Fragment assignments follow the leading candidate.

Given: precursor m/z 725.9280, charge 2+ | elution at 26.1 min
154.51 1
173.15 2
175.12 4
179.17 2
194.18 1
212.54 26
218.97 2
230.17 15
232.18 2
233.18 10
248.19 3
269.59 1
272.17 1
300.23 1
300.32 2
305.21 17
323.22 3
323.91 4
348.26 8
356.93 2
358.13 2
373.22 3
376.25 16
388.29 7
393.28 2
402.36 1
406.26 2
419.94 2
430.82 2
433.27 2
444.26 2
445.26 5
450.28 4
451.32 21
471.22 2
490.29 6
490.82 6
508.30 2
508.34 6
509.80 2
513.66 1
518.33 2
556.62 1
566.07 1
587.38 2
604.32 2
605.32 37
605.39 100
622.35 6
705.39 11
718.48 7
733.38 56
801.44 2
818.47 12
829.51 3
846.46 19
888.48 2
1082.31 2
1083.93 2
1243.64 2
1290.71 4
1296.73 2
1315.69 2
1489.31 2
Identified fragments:
m/z 451.32: y1 +K[TMTpro]
m/z 508.34: y2 +G
m/z 605.39: y3 +P
m/z 718.48: y4 +I
m/z 376.25: b1 +[TMTpro]-A
m/z 490.29: b2 +N
m/z 605.32: b3 +D
m/z 733.38: b4 +Q
m/z 846.46: b5 +I
m/z 587.38: y3-H2O
m/z 829.51: y5-NH3
m/z 348.26: a1
m/z 705.39: a4
m/z 818.47: a5
m/z 358.13: internal NDQ
m/z 471.22: internal NDQI
m/z 305.21: whole tag
Suggested sequence: [TMTpro]-ANDQIPGK[TMTpro]
Probability correct: 99%
Precursor mass error: -1.5 ppm
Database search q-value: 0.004

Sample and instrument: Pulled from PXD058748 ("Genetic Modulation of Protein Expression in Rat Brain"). The sample originates from Rattus norvegicus. Sample conditions: material: whole brain. The protease used was trypsin. Data were collected with HCD fragmentation on Orbitrap Fusion.